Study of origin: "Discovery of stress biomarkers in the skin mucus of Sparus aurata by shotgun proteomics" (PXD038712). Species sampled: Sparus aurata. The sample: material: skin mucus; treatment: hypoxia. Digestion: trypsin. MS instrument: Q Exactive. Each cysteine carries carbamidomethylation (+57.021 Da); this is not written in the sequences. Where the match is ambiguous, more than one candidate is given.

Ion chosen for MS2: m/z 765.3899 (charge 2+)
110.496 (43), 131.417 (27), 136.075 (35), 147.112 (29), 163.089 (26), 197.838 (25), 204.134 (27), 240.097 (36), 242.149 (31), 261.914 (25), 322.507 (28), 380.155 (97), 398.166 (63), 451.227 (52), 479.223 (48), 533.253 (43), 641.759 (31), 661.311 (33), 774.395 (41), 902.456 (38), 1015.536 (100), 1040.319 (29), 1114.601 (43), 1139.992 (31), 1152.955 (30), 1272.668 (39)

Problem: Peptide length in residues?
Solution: 14 residues in total.

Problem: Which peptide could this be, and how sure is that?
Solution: EQGTVLQLQEEAGK
Reliability: 90%

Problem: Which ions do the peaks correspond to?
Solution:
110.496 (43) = ?, 131.417 (27) = ?, 136.075 (35) = ?, 147.112 (29) = y1, 163.089 (26) = ?, 197.838 (25) = ?, 204.134 (27) = y2, 240.097 (36) = b2-H2O, 242.149 (31) = int. LQ, 261.914 (25) = ?, 322.507 (28) = ?, 380.155 (97) = ?, 398.166 (63) = b4-H2O, 451.227 (52) = ?, 479.223 (48) = ?, 533.253 (43) = y5, 641.759 (31) = ?, 661.311 (33) = y6, 774.395 (41) = y7, 902.456 (38) = y8, 1015.536 (100) = y9, 1040.319 (29) = ?, 1114.601 (43) = y10, 1139.992 (31) = ?, 1152.955 (30) = ?, 1272.668 (39) = y12